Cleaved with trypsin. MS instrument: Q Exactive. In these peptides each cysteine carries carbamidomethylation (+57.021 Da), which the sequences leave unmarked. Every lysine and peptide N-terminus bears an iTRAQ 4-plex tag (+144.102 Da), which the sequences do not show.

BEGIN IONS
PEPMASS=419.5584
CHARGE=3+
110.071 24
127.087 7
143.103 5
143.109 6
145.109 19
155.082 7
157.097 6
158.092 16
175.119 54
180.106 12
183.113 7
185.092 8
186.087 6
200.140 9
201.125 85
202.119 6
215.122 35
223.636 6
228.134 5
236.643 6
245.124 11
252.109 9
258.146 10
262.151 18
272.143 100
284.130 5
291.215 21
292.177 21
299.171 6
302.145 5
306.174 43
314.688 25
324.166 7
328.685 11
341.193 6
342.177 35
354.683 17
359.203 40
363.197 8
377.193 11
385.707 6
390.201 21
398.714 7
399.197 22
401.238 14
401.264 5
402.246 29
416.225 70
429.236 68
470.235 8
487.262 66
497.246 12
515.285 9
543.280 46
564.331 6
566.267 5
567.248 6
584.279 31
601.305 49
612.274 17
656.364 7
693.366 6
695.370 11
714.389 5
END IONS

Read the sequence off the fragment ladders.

Precursor neutral mass is 1255.653 Da (m/z 419.5584, charge state 3+).

Beginning at water plus a proton (19.018), read the y ions from the C-terminus:
y1 175.119: +156.101 = R
y2 262.151: +87.032 = S
y3 359.203: +97.052 = P
y4 416.225: +57.022 = G
y5 487.262: +71.037 = A
y6 601.305: +114.043 = N
y7 714.389: +113.084 = L/I
How far from the last y ion to MH+? 542.27 = residues not identified by this step

Starting from a proton (1.007), the b series reads from the N-terminus:
b1 292.177: +291.170 = F with the terminal +144.10
b2 429.236: +137.059 = H
b3 543.280: +114.044 = N
b4 656.364: +113.084 = L/I

Peptide match FHNLNAGPSR; calc. mass 1255.654 Da. Caveat: nothing in these steps tells L from I.

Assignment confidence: 0.99
Assignments: 272.143 = b3++, 416.225 = y4+, 429.236 = b2+, 487.262 = y5+, 175.119 = y1+, 601.305 = y6+, 543.280 = b3+, 359.203 = y3+, 342.177 = y3-NH3+, 215.122 = b2++, 584.279 = y6-NH3+, 110.071 = H immonium, 399.197 = y4-NH3+, 292.177 = b1+, 145.109 = intact tag, 262.151 = y2+, 158.092 = y1-NH3+, 401.238 = a2+, 180.106 = y3++, 245.124 = y2-NH3+, 328.685 = b4++, 377.193 = b5-NH3++, 515.285 = a3+, 200.140 = int. NL-CO, 252.109 = int. HN, 470.235 = y5-NH3+, 185.092 = int. PS, 656.364 = b4+, 155.082 = int. GP, 127.087 = int. GP-CO, 299.171 = int. LNA, 157.097 = int. PS-CO, 186.087 = int. NA, 385.707 = b5++, 341.193 = y3-H2O+, 714.389 = y7+, 228.134 = int. NL